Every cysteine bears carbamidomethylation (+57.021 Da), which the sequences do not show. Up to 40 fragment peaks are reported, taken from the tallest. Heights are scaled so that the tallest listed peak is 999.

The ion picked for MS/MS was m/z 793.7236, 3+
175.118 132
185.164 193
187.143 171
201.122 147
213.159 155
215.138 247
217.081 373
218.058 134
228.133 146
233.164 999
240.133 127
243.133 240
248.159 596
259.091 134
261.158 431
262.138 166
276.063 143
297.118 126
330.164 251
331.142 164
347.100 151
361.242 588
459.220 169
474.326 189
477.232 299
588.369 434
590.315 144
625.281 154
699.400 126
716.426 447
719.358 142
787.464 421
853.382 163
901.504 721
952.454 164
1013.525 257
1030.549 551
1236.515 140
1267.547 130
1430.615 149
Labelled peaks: {"LT-CO internal": 187.143, "IS internal": 201.122, "LT internal": 215.138, "SE internal": 217.081, "NI internal": 228.133, "a2": 233.164, "EI internal": 243.133, "y2": 248.159, "EE internal": 259.091, "b2": 261.158, "ISE internal": 330.164, "y3": 361.242, "b4-H2O": 459.220, "y4": 474.326, "b4": 477.232, "y5": 588.369, "b5": 590.315, "y6-NH3": 699.400, "y6": 716.426, "b6": 719.358, "y7": 787.464, "y8": 901.504, "y9-NH3": 1013.525, "y9": 1030.549, "b11": 1236.515}
Putative peptide: FISEIEEEDSGLENAQNILTK
How sure: 99%
Other possibilities: none
PTMs: none | Chemical formula: C102H163N25O40 | Monoisotopic mass: 2378.1489 Da | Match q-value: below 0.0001 | Organism: Sparus aurata | Measured neutral mass: 2378.149 Da | Order not shown by the fragments: F1-I2, S3-E4, E7-G11, T20-K21

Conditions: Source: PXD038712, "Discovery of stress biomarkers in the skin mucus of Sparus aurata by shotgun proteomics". The biological source of the sample is Sparus aurata. The sample: material: skin mucus; treatment: hypoxia. Cleaved with trypsin. Mass spectrometer: Q Exactive.